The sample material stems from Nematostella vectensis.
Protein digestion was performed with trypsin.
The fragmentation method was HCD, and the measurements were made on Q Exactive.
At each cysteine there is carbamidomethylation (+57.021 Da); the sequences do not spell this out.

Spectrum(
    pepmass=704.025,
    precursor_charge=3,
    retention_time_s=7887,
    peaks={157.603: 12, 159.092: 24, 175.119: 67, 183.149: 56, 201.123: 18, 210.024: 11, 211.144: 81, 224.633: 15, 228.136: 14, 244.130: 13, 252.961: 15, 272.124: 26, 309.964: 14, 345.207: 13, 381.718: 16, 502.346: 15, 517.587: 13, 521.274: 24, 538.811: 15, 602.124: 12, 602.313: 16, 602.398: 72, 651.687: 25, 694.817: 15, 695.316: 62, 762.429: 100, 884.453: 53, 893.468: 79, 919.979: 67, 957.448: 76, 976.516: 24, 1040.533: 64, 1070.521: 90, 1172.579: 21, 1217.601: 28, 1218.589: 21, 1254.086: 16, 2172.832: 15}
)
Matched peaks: {"y(1)": 175.119, "a(2)": 244.130, "b(2)": 272.124, "y(6)^2+": 381.718, "y(5)": 602.398, "y(6)": 762.429, "y(14)^2+": 884.453, "y(7)": 893.468, "y(15)^2+": 919.979, "b(8)": 957.448, "y(16)^2+": 976.516, "y(8)": 1040.533, "b(9)": 1070.521, "b(10)": 1217.601}
Best match: [Carbamyl]-DLATRPMELFMCSVLKR, probability 80%
Neutral mass: 2109.053 Da